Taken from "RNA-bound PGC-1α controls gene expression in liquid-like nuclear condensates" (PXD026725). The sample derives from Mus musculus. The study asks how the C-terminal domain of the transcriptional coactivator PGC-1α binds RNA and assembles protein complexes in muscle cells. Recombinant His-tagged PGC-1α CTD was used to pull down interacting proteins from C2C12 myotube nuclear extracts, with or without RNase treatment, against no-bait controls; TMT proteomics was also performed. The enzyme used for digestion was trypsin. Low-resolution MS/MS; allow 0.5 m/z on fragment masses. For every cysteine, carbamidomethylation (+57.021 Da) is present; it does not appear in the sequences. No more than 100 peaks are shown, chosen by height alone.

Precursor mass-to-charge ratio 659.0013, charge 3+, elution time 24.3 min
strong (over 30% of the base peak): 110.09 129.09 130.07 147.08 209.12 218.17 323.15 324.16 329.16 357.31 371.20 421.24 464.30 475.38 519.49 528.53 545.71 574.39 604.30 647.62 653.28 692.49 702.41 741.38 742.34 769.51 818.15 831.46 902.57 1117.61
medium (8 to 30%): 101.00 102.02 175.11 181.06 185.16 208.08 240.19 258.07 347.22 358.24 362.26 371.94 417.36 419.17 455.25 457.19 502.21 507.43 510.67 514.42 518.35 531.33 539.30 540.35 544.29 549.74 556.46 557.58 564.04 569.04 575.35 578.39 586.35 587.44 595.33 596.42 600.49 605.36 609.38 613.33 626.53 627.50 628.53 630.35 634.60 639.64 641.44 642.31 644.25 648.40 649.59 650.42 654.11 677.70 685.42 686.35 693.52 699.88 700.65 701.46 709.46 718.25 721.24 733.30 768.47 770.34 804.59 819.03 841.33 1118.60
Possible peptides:
1) QPDPPSHVSQAEQVKEAK [0.99]
Modified residues: none; Calculated monoisotopic mass: 1973.9807 Da; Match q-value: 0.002; Species: Mus musculus
Peak assignments: 147.08: y1 +K, 218.17: y2 +A, 347.22: y3 +E, 475.38: y4 +K, 574.39: y5 +V, 702.41: y6 +Q, 831.46: y7 +E, 902.57: y8 +A, 1117.61: y10 +SQ, 769.51: y14++, 818.15: y15++ +P, 545.71: y15+++, 701.46: b13++, 129.09: y1-H2O, 685.42: y6-NH3, 209.12: b2-NH3, 323.15: b3-H2O, 604.30: b6-H2O, 741.38: b7-H2O, 692.49: b13-H2O++, 653.28: prec-H2O+++, 110.09: imm(H), 575.35: y5 iso1, 1118.60: y10 iso1